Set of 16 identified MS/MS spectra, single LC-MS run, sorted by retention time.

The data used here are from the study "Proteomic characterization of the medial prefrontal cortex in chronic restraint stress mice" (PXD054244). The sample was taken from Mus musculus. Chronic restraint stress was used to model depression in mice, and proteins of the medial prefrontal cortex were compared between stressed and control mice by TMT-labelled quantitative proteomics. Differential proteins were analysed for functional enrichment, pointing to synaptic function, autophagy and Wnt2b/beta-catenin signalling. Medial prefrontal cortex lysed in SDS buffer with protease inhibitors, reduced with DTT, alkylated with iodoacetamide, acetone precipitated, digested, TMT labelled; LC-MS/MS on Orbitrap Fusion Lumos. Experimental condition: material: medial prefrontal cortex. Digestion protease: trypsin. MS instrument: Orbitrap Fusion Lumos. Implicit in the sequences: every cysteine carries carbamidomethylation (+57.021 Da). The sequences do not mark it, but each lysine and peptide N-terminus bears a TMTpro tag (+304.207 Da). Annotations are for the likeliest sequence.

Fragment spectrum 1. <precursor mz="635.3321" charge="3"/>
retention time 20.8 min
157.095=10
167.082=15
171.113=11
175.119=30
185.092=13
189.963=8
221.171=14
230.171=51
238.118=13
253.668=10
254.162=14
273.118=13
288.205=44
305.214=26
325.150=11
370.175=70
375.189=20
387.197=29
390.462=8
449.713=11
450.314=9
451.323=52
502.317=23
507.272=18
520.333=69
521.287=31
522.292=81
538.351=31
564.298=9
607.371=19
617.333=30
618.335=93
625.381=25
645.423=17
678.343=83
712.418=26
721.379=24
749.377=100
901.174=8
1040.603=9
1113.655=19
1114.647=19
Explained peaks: 451.323 (y(1) +K) | 538.351 (y(2) +S) | 625.381 (y(3) +S) | 712.418 (y(4) +S) | 507.272 (b(2) +SD) | 564.298 (b(3) +G) | 678.343 (b(4) +N) | 749.377 (b(5) +A) | 520.333 (y(2)-H2O) | 607.371 (y(3)-H2O) | 721.379 (a(5)) | 370.175 (NAPS internal) | 305.214 (whole tag)
Interpretation: SDGNAPSASTSSSK (prob. 90%)
Mods: only the fixed ones
Calculated mass: 1902.9780 Da
Order taken from the database: S1-D2, P6-T10

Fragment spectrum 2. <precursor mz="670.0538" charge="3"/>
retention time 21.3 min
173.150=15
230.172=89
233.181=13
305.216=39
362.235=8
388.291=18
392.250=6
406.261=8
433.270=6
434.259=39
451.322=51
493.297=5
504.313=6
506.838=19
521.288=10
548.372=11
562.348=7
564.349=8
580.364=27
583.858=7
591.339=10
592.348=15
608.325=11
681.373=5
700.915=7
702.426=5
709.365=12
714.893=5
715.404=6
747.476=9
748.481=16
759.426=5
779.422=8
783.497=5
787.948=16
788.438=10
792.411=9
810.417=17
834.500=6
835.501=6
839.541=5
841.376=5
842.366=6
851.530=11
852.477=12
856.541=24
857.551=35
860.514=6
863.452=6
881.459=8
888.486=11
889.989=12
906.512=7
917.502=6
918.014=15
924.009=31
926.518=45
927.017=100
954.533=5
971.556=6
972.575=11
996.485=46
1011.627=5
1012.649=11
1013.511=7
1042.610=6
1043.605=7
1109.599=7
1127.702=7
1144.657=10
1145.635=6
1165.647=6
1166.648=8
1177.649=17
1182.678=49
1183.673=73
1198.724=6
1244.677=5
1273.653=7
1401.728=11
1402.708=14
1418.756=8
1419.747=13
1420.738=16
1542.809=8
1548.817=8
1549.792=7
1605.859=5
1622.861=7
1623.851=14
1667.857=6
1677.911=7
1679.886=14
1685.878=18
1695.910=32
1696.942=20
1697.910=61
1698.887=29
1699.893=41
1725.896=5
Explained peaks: 451.322 (y(1) +K) | 580.364 (y(2) +E) | 1012.649 (y(3) +K) | 506.838 (y(3)++) | 1127.702 (y(4) +D) | 564.349 (y(4)++) | 1198.724 (y(5) +A) | 700.915 (y(7)++ +TT) | 787.948 (y(9)++ +SS) | 434.259 (b(1) +E) | 521.288 (b(2) +S) | 608.325 (b(3) +S) | 709.365 (b(4) +T) | 810.417 (b(5) +T) | 881.459 (b(6) +A) | 996.485 (b(7) +D) | 714.893 (b(8)++ +K) | 779.422 (b(9)++ +E) | 562.348 (y(2)-H2O) | 792.411 (b(5)-H2O) | 863.452 (b(6)-H2O) | 406.261 (a(1)) | 493.297 (a(2)) | 681.373 (a(4)) | 305.216 (whole tag)
Interpretation: ESSTTADKEK (prob. 99%)
Mods: only the fixed ones
Calculated mass: 2007.1306 Da
Order taken from the database: none

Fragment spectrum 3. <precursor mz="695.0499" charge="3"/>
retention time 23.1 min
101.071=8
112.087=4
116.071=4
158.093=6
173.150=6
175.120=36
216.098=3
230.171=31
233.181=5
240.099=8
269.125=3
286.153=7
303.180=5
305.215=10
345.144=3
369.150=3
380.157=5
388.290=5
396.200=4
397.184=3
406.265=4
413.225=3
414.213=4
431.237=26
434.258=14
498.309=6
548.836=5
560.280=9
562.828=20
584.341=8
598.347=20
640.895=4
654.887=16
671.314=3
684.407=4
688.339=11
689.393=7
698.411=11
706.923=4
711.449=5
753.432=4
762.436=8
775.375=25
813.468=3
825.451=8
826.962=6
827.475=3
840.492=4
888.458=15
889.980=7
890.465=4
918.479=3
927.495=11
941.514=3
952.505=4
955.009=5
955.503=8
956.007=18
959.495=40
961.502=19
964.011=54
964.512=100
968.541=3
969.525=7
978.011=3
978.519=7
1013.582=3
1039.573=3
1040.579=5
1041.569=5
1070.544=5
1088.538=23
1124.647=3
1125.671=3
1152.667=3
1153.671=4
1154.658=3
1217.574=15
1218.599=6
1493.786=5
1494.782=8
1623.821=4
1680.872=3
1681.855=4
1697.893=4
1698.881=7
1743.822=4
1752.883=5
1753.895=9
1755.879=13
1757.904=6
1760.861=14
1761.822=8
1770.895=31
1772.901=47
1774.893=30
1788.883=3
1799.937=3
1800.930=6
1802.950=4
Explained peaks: 175.120 (y(1) +R) | 303.180 (y(2) +Q) | 431.237 (y(3) +Q) | 560.280 (y(4) +E) | 688.339 (y(5) +Q) | 775.375 (y(6) +S) | 888.458 (y(7) +L) | 959.495 (y(8) +A) | 1088.538 (y(9) +E) | 1217.574 (y(10) +E) | 825.451 (y(11)++ +K) | 434.258 (b(1) +E) | 498.309 (b(3)++ +KE) | 1124.647 (b(4) +E) | 562.828 (b(4)++) | 598.347 (b(5)++ +A) | 654.887 (b(6)++ +L) | 698.411 (b(7)++ +S) | 762.436 (b(8)++ +Q) | 826.962 (b(9)++ +E) | 955.009 (b(11)++ +QQ) | 158.093 (y(1)-NH3) | 286.153 (y(2)-NH3) | 413.225 (y(3)-H2O) | 414.213 (y(3)-NH3) | 671.314 (y(5)-NH3) | 689.393 (b(7)-H2O++) | 753.432 (b(8)-H2O++) | 406.265 (a(1)) | 345.144 (SQE internal) | 101.071 (immonium Q) | 112.087 (immonium R-NH3) | 305.215 (whole tag) | 955.503 (b(11)++ isotope)
Interpretation: EKEEALSQEQQR (prob. 99%)
Mods: only the fixed ones
Calculated mass: 2082.1202 Da
Order taken from the database: none

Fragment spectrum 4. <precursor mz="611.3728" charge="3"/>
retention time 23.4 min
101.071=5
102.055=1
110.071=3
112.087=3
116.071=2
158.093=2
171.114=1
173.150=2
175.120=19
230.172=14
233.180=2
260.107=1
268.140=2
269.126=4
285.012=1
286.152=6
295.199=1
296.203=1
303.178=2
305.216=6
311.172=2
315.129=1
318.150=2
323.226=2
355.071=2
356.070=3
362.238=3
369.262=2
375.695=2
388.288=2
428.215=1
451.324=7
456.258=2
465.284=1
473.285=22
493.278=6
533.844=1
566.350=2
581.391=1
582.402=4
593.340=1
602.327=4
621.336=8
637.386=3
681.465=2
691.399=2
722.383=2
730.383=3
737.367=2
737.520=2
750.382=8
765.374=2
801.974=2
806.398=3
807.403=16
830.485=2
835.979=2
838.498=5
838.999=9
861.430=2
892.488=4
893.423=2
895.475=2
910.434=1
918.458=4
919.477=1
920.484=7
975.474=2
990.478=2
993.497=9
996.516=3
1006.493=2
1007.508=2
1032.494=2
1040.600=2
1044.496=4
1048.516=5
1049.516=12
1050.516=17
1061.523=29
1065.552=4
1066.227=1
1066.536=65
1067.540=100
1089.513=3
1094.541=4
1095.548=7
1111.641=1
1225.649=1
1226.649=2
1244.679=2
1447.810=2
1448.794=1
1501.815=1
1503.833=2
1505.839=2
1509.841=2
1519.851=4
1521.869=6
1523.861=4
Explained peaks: 451.324 (y(1) +K) | 566.350 (y(2) +D) | 637.386 (y(3) +A) | 895.475 (y(5) +EE) | 996.516 (y(6) +T) | 737.520 (b(1) +K) | 369.262 (b(1)++) | 533.844 (b(4)++ +VTE) | 691.399 (b(7)++ +EAD) | 102.055 (immonium E) | 305.216 (whole tag)
Interpretation: KVTEEADK (prob. 90%)
Mods: only the fixed ones
Calculated mass: 1831.0873 Da
Order taken from the database: none
Probable co-eluting peptide: GMQEGLQR (2+), giving 175.120 (y(1)) | 303.178 (y(2)) | 473.285 (y(4)) | 493.278 (b(2)) | 602.327 (y(5)) | 621.336 (b(3)) | 730.383 (y(6)) | 750.382 (b(4)) | 807.403 (b(5)) | 861.430 (y(7)) | 920.484 (b(6))

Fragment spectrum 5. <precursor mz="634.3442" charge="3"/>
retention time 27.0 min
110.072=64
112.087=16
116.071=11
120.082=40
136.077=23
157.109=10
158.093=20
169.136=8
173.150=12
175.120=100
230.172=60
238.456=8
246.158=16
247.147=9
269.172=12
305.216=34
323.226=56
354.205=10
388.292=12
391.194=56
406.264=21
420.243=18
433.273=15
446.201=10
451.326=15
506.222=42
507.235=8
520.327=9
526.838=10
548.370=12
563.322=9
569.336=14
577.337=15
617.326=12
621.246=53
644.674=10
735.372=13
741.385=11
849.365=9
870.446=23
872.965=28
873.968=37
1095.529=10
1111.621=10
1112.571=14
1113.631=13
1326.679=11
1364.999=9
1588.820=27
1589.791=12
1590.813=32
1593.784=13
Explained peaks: 175.120 (y(1) +R) | 391.194 (y(3) +SE) | 506.222 (y(4) +D) | 621.246 (y(5) +D) | 849.365 (y(7) +LD) | 741.385 (y(10)++ +SIK) | 420.243 (b(1) +D) | 526.838 (b(4)++ +SIK) | 157.109 (y(1)-H2O) | 158.093 (y(1)-NH3) | 112.087 (immonium R-NH3) | 305.216 (whole tag)
Interpretation: DSIKLDDDSER (prob. 99%)
Mods: only the fixed ones
Calculated mass: 1900.0035 Da
Order taken from the database: S2-K4, L5-D6, S9-E10

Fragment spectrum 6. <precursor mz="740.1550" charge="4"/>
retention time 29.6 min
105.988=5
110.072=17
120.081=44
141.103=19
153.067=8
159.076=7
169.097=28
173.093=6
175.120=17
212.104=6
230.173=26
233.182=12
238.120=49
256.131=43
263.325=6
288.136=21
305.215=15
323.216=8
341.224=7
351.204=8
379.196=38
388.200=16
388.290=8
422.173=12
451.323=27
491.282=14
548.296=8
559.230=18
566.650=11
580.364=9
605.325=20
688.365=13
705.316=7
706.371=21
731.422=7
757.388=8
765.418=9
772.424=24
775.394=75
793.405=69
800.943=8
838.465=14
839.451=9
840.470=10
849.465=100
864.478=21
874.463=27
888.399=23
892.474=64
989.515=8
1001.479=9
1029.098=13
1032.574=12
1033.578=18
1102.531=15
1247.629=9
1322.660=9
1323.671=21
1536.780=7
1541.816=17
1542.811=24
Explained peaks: 451.323 (y(1) +K) | 580.364 (y(2) +E) | 772.424 (y(8)++) | 800.943 (y(9)++ +G) | 849.465 (y(10)++ +P) | 566.650 (y(10)+++) | 1033.578 (y(14)++) | 491.282 (b(2) +GE) | 548.296 (b(3) +G) | 605.325 (b(4) +G) | 706.371 (b(5) +T) | 793.405 (b(6) +S) | 892.474 (b(7) +V) | 989.515 (b(8) +P) | 840.470 (y(10)-H2O++) | 688.365 (b(5)-H2O) | 775.394 (b(6)-H2O) | 874.463 (b(7)-H2O) | 864.478 (a(7)) | 141.103 (PA-CO internal) | 159.076 (GT internal) | 169.097 (PA internal) | 212.104 (PGG internal) | 238.120 (PAS-H2O internal) | 256.131 (PAS internal) | 305.215 (whole tag)
Interpretation: GEGGTSVPASLPGGSKEEEEK (prob. 99%)
Mods: only the fixed ones
Calculated mass: 2956.5811 Da
Order taken from the database: G1-E2, A9-L11, G14-E19

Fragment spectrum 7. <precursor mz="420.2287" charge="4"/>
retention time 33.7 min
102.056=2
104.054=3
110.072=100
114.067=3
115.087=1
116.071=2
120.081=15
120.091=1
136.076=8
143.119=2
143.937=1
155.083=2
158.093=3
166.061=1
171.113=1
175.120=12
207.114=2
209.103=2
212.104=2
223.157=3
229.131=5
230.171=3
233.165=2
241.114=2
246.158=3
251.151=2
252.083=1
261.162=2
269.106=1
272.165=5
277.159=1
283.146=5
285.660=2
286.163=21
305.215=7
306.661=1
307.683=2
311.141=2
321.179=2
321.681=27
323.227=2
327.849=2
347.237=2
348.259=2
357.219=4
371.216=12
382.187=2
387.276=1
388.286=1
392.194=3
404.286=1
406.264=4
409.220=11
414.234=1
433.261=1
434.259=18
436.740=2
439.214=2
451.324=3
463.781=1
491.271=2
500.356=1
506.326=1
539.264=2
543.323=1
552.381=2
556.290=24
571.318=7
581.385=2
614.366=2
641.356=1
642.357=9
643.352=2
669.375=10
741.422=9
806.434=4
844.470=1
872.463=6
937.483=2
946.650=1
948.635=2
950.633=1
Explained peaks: 175.120 (y(1) +R) | 246.158 (y(2) +A) | 409.220 (y(3) +Y) | 556.290 (y(4) +F) | 669.375 (y(5) +L) | 806.434 (y(6) +H) | 937.483 (y(7) +M) | 434.259 (b(1) +E) | 571.318 (b(2) +H) | 286.163 (b(2)++) | 642.357 (b(3) +A) | 321.681 (b(3)++) | 741.422 (b(4) +V) | 371.216 (b(4)++) | 872.463 (b(5) +M) | 436.740 (b(5)++) | 158.093 (y(1)-NH3) | 229.131 (y(2)-NH3) | 392.194 (y(3)-NH3) | 539.264 (y(4)-NH3) | 277.159 (b(2)-H2O++) | 406.264 (a(1)) | 543.323 (a(2)) | 614.366 (a(3)) | 844.470 (a(5)) | 143.119 (AV-CO internal) | 171.113 (AV internal) | 209.103 (HA internal) | 223.157 (HL-CO internal) | 233.165 (LF-CO internal) | 241.114 (MH-CO internal) | 251.151 (HL internal) | 261.162 (LF internal) | 269.106 (MH internal) | 283.146 (FY-CO internal) | 311.141 (FY internal) | 439.214 (HAVM internal) | 102.056 (immonium E) | 104.054 (immonium M) | 110.072 (immonium H) | 120.081 (immonium F) | 136.076 (immonium Y) | 305.215 (whole tag)
Interpretation: EHAVMHLFYAR (prob. 99%)
Mods: only the fixed ones
Calculated mass: 1676.8782 Da
Order taken from the database: none

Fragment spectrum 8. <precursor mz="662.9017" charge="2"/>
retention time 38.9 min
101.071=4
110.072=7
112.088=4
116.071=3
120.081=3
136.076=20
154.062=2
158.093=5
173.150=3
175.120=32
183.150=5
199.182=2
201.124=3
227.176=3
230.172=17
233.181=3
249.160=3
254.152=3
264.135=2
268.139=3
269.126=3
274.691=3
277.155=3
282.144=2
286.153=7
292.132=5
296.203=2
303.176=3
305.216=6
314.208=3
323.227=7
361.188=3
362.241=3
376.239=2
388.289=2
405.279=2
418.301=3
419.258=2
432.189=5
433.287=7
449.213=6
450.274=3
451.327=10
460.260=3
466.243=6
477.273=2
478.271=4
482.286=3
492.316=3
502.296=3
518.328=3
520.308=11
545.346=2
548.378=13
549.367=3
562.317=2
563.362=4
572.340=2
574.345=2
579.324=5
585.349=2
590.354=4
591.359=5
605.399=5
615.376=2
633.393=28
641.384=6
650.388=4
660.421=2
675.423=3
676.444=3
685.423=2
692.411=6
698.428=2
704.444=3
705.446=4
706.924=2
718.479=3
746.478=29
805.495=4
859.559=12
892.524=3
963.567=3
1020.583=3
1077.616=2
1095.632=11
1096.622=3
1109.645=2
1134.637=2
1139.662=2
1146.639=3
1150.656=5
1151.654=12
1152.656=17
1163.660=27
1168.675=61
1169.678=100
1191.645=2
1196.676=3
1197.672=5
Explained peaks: 175.120 (y(1) +R) | 303.176 (y(2) +Q) | 466.243 (y(3) +Y) | 579.324 (y(4) +L) | 692.411 (y(5) +L) | 805.495 (y(6) +L) | 892.524 (y(7) +S) | 963.567 (y(8) +A) | 482.286 (y(8)++) | 362.241 (b(1) +G) | 520.308 (b(3) +AS) | 633.393 (b(4) +L) | 746.478 (b(5) +L) | 859.559 (b(6) +L) | 158.093 (y(1)-NH3) | 286.153 (y(2)-NH3) | 449.213 (y(3)-NH3) | 502.296 (b(3)-H2O) | 615.376 (b(4)-H2O) | 405.279 (a(2)) | 492.316 (a(3)) | 605.399 (a(4)) | 718.479 (a(5)) | 314.208 (SLL internal) | 101.071 (immonium Q) | 112.088 (immonium R-NH3) | 136.076 (immonium Y) | 305.216 (whole tag)
Interpretation: GASLLLYQR (prob. 99%)
Mods: only the fixed ones
Calculated mass: 1323.7835 Da
Order taken from the database: none

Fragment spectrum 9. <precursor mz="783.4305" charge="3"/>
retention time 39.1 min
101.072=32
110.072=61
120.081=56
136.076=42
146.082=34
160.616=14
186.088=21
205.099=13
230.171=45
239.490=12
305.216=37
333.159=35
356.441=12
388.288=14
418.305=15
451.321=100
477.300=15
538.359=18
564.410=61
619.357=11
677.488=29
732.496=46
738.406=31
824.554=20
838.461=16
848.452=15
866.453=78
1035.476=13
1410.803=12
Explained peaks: 451.321 (y(1) +K) | 564.410 (y(2) +L) | 677.488 (y(3) +L) | 824.554 (y(4) +F) | 477.300 (b(2) +AT) | 738.406 (b(5) +SSS) | 866.453 (b(6) +Q) | 848.452 (b(6)-H2O) | 838.461 (a(6)) | 101.072 (immonium Q) | 120.081 (immonium F) | 305.216 (whole tag)
Interpretation: ATSSSQPSGSEGGSFLLK (prob. 90%)
Mods: only the fixed ones
Calculated mass: 2347.2516 Da
Order taken from the database: A1-T2, P7-S14

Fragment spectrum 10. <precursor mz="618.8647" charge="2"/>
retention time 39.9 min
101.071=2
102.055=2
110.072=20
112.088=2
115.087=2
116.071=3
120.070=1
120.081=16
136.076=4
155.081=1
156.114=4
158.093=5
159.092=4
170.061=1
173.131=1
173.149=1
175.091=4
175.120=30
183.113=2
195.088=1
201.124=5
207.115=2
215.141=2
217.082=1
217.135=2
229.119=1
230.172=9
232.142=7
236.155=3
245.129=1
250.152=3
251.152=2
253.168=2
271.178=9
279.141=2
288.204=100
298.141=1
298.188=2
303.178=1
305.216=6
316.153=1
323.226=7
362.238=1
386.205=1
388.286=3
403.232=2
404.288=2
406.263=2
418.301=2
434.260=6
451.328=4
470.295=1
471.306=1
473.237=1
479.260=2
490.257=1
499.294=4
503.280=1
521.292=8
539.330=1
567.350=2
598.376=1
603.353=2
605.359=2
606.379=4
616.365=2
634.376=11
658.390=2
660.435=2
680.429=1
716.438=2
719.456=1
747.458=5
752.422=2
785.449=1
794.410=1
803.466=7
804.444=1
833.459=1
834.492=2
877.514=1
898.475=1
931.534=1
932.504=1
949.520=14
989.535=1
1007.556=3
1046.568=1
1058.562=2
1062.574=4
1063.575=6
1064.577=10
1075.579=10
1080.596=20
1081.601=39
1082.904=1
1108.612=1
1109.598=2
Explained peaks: 175.120 (y(1) +R) | 288.204 (y(2) +I) | 403.232 (y(3) +D) | 603.353 (y(5) +LS) | 716.438 (y(6) +I) | 803.466 (y(7) +S) | 434.260 (b(1) +E) | 521.292 (b(2) +S) | 634.376 (b(3) +I) | 747.458 (b(4) +L) | 834.492 (b(5) +S) | 949.520 (b(6) +D) | 158.093 (y(1)-NH3) | 271.178 (y(2)-NH3) | 386.205 (y(3)-NH3) | 473.237 (y(4)-NH3) | 785.449 (y(7)-H2O) | 503.280 (b(2)-H2O) | 616.365 (b(3)-H2O) | 406.263 (a(1)) | 606.379 (a(3)) | 173.131 (SI-CO internal) | 183.113 (SI-H2O internal) | 201.124 (SI internal) | 229.119 (DI internal) | 298.141 (LSD-H2O internal) | 316.153 (LSD internal) | 102.055 (immonium E) | 112.088 (immonium R-NH3) | 305.216 (whole tag)
Interpretation: ESILSDIR (prob. 99%)
Mods: only the fixed ones
Calculated mass: 1235.7046 Da
Order taken from the database: none

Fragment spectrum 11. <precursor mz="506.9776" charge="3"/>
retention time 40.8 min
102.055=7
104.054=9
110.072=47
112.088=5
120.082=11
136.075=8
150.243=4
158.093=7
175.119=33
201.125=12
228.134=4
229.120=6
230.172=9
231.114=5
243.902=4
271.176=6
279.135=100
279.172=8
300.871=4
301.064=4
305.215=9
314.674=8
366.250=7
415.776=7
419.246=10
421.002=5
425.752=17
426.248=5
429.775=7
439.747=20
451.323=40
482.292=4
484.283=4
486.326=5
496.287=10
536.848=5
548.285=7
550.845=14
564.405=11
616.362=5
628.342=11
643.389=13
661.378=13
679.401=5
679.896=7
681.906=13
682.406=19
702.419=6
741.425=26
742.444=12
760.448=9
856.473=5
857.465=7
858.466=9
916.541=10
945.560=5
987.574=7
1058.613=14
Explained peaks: 175.119 (y(1) +R) | 419.246 (y(3) +MI) | 548.285 (y(4) +E) | 661.378 (y(5) +L) | 760.448 (y(6) +V) | 916.541 (y(8) +GV) | 987.574 (y(9) +A) | 1058.613 (y(10) +A) | 429.775 (b(6)++) | 486.326 (b(7)++ +L) | 550.845 (b(8)++ +E) | 616.362 (b(9)++ +M) | 158.093 (y(1)-NH3) | 271.176 (y(2)-NH3) | 643.389 (b(4)-NH3) | 742.444 (b(5)-NH3) | 228.134 (AGV internal) | 102.055 (immonium E) | 104.054 (immonium M) | 112.088 (immonium R-NH3) | 305.215 (whole tag)
Interpretation: RAAGVVLEMIR (prob. 99%)
Mods: only the fixed ones
Calculated mass: 1517.9037 Da
Order taken from the database: G4-V5

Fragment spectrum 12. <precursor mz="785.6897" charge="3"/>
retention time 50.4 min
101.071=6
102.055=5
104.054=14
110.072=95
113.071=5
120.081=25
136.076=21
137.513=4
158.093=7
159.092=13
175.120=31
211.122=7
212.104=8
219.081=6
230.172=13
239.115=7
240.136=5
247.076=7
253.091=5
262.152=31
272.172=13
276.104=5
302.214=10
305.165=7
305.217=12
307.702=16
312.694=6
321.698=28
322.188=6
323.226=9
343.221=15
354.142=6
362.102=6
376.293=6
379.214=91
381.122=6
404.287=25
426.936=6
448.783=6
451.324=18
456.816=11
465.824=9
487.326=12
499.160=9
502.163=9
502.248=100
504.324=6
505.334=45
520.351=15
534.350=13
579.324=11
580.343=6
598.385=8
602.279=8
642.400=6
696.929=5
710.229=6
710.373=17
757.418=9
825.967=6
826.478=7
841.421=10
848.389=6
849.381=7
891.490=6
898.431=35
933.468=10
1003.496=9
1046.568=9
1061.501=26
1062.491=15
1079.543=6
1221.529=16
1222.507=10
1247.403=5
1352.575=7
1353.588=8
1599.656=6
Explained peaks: 175.120 (y(1) +R) | 322.188 (y(2) +F) | 579.324 (y(5) +GSL) | 710.373 (y(6) +M) | 841.421 (y(7) +M) | 898.431 (y(8) +G) | 1061.501 (y(9) +Y) | 1221.529 (y(10) +C) | 1352.575 (y(11) +M) | 404.287 (b(1) +V) | 505.334 (b(2) +T) | 642.400 (b(3) +H) | 321.698 (b(3)++) | 757.418 (b(4) +D) | 379.214 (b(4)++) | 1003.496 (b(6) +MD) | 502.248 (b(6)++) | 158.093 (y(1)-NH3) | 305.165 (y(2)-NH3) | 487.326 (b(2)-H2O) | 312.694 (b(3)-H2O++) | 376.293 (a(1)) | 211.122 (TH-CO internal) | 219.081 (DM-CO internal) | 239.115 (TH internal) | 247.076 (DM internal) | 276.104 (MGS internal) | 354.142 (THD internal) | 362.102 (DMD internal) | 381.122 (CYG internal) | 499.160 (HDMD internal) | 104.054 (immonium M) | 110.072 (immonium H) | 120.081 (immonium F) | 136.076 (immonium Y) | 305.217 (whole tag) | 1353.588 (y(11) isotope)
Interpretation: VTHDMDMCYGMMGSLFR (prob. 99%)
Mods: only the fixed ones
Calculated mass: 2354.0311 Da
Order taken from the database: M5-D6, G13-L15

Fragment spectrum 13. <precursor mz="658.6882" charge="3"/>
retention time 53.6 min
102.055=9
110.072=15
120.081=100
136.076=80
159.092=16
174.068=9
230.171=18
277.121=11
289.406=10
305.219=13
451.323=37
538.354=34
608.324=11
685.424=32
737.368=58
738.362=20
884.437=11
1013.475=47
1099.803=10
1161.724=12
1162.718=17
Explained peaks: 451.323 (y(1) +K) | 538.354 (y(2) +S) | 685.424 (y(3) +F) | 608.324 (b(3) +DTS) | 737.368 (b(4) +E) | 884.437 (b(5) +F) | 1013.475 (b(6) +E) | 277.121 (EF internal) | 102.055 (immonium E) | 120.081 (immonium F) | 136.076 (immonium Y) | 305.219 (whole tag)
Interpretation: DTSEFEYLFSK (prob. 99%)
Mods: only the fixed ones
Calculated mass: 1973.0279 Da
Order taken from the database: D1-S3, Y7-L8

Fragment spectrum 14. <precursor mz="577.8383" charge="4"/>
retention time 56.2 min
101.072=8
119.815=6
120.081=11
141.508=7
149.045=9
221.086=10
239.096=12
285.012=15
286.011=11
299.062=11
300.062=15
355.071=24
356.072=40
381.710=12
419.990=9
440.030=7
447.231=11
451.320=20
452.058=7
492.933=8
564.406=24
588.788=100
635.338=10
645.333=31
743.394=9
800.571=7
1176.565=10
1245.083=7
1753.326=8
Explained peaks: 451.320 (y(1) +K) | 564.406 (y(2) +L) | 381.710 (b(4)++) | 447.231 (b(5)++ +M) | 1176.565 (b(8) +PAD) | 588.788 (b(8)++) | 645.333 (b(9)++ +I) | 743.394 (b(11)-H2O++) | 101.072 (immonium Q)
Interpretation: RGEDMPADILTQILK (prob. 90%)
Mods: only the fixed ones
Calculated mass: 2307.3117 Da
Order taken from the database: R1-D4, P6-D8, L10-I13

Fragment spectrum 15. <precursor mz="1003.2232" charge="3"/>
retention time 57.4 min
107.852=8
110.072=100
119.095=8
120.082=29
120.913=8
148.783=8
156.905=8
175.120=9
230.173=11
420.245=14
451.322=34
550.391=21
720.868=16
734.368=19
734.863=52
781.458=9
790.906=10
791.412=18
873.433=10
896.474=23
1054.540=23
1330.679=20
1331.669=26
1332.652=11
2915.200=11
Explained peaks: 451.322 (y(1) +K) | 550.391 (y(2) +V) | 420.245 (b(1) +D) | 896.474 (b(5)) | 1054.540 (b(7) +GT) | 734.368 (b(10)++ +FEH) | 790.906 (b(11)++ +L) | 110.072 (immonium H) | 120.082 (immonium F) | 791.412 (b(11)++ isotope)
Interpretation: DLTFDGTFEHLYVATQTTLVK (prob. 90%)
Mods: only the fixed ones
Calculated mass: 3006.6199 Da
Order taken from the database: L2-D5, G6-T7, F8-H10, Y12-L19

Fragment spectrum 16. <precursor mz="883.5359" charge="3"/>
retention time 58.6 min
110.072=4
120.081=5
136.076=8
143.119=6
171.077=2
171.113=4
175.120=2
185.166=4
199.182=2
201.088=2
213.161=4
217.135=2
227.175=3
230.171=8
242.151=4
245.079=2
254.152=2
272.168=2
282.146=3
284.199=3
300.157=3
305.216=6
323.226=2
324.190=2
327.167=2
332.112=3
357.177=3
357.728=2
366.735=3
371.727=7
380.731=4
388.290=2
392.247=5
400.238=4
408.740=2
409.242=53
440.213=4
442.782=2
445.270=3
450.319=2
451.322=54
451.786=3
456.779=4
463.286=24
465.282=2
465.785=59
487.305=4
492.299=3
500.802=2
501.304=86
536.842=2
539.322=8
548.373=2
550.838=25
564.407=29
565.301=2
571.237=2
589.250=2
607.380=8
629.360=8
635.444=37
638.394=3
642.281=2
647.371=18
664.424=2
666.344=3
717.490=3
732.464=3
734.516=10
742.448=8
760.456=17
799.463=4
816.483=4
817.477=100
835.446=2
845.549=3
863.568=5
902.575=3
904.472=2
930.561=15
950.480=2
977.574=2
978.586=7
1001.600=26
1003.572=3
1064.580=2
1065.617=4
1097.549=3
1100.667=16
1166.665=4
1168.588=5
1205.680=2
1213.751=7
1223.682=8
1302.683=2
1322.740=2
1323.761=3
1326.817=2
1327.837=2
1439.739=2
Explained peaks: 451.322 (y(1) +K) | 564.407 (y(2) +I) | 635.444 (y(3) +A) | 734.516 (y(4) +V) | 978.586 (y(6) +DE) | 1065.617 (y(7) +S) | 1166.665 (y(8) +T) | 1223.682 (y(9) +G) | 392.247 (b(1) +S) | 463.286 (b(2) +A) | 647.371 (b(4) +PS) | 760.456 (b(5) +I) | 817.477 (b(6) +G) | 930.561 (b(7) +I) | 1001.600 (b(8) +A) | 1100.667 (b(9) +V) | 1213.751 (b(10) +I) | 717.490 (y(4)-NH3) | 845.549 (y(5)-H2O) | 1205.680 (y(9)-H2O) | 629.360 (b(4)-H2O) | 742.448 (b(5)-H2O) | 799.463 (b(6)-H2O) | 732.464 (a(5)) | 143.119 (IG-CO internal) | 171.113 (IG internal) | 185.166 (VI-CO internal) | 199.182 (IL-CO internal) | 213.161 (VI internal) | 227.175 (IL internal) | 242.151 (GIA internal) | 245.079 (DE internal) | 282.146 (EVA-H2O internal) | 284.199 (IGI internal) | 300.157 (EVA internal) | 332.112 (SDE internal) | 539.322 (PSIGIA internal) | 305.216 (whole tag)
Interpretation: SAPSIGIAVILVGTSDEVAIK (prob. 99%)
Mods: only the fixed ones
Calculated mass: 2647.5657 Da
Order taken from the database: P3-S4, L11-V12, D16-E17